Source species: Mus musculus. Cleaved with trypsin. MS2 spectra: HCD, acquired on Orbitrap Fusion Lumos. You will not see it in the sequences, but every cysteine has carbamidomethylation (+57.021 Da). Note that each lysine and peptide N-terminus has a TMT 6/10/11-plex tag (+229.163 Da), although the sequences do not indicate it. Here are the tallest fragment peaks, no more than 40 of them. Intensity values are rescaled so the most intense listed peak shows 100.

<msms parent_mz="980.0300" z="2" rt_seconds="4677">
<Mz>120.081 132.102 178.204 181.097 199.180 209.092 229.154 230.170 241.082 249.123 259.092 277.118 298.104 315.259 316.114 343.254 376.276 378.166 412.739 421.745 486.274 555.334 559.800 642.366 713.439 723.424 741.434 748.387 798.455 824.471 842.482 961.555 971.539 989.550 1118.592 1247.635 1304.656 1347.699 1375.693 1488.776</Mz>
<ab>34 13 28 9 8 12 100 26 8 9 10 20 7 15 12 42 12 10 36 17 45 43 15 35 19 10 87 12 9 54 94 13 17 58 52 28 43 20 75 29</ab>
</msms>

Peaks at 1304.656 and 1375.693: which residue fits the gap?
They sit 71.037 apart, and that matches alanine (A) (residue mass 71.037).

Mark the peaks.
132.102 [y1 +L], 229.154 [y2 +P], 343.254 [b1 +L], 555.334 [b3 +PD], 642.366 [b4 +S], 741.434 [b5 +V], 842.482 [b6 +T], 989.550 [b7 +F], 1118.592 [b8 +E], 1247.635 [b9 +E], 1304.656 [b10 +G], 1375.693 [b11 +A], 1488.776 [b12 +L], 723.424 [b5-H2O], 824.471 [b6-H2O], 971.539 [b7-H2O], 315.259 [a1], 713.439 [a5], 961.555 [a7], 1347.699 [a11], 241.082 [internal-EE-H2O], 249.123 [internal-TF], 259.092 [internal-EE], 277.118 [internal-FE], 298.104 [internal-EEG-H2O], 316.114 [internal-EEG], 378.166 [internal-TFE], 120.081 [F immonium], 230.170 [cleaved tag]

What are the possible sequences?
LPDSVTFEEGALIEPL (very strong)